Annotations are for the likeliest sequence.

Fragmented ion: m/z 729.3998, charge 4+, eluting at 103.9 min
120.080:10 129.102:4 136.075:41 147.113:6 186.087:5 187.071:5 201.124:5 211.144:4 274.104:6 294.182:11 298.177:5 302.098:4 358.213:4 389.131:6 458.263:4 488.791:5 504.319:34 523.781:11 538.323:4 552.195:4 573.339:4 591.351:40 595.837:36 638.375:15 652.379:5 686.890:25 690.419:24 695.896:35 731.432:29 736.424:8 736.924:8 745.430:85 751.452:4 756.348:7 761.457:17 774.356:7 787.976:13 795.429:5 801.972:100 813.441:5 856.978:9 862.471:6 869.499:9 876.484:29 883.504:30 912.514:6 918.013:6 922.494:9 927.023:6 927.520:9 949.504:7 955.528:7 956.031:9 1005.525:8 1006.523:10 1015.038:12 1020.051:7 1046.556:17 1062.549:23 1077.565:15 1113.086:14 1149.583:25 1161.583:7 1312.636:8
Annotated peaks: 147.113 (y_1+), 294.182 (y_2+), 504.319 (y_4+), 591.351 (y_5+), 690.419 (y_6+), 761.457 (y_7+), 876.484 (y_8+), 1005.525 (y_9+), 1062.549 (y_10+), 1149.583 (y_11+), 1312.636 (y_12+), 638.375 (b_5+), 751.452 (b_6+), 488.791 (b_8++), 538.323 (b_9++), 595.837 (b_10++), 652.379 (b_11++), 695.896 (b_12++), 745.430 (b_13++), 801.972 (b_14++), 883.504 (b_15++), 927.023 (b_16++), 955.528 (b_17++), 1020.051 (b_18++), 1077.565 (b_19++), 1113.086 (b_20++), 129.102 (y_1-H2O+), 573.339 (y_5-H2O+), 686.890 (b_12-H2O++), 736.424 (b_13-H2O++), 918.013 (b_16-H2O++), 187.071 (internal-GE), 201.124 (internal-LS), 211.144 (internal-LP), 274.104 (internal-SGE), 298.177 (internal-SPL), 302.098 (internal-GED), 358.213 (internal-PLF), 389.131 (internal-SGED), 120.080 (imm. F), 136.075 (imm. Y), 736.924 (b_13-H2O++ iso1), 927.520 (b_16++ iso1), 956.031 (b_17++ iso1), 1006.523 (y_9+ iso1)
Leading candidate: LRRPDLPQVDLSVLYSGEDAVSPLFK
ID confidence: firm, 99%
Competing matches: n/a
Molecular formula: C132H212N34O40
Precursor error: +3.5 ppm
Cleavages seen: 19 of 25
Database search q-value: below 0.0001
Protein match: Transmembrane protein (TGME49_225150, S8EXB9)
Stretches of unproven order: L1-D5, P7-Q8, P23-L24

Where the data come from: The sample was prepared from Toxoplasma gondii ME49. The sample: strain: ME49; extract: in-gel tryptic digest. Digested with trypsin. The measurements were made on Orbitrap Eclipse.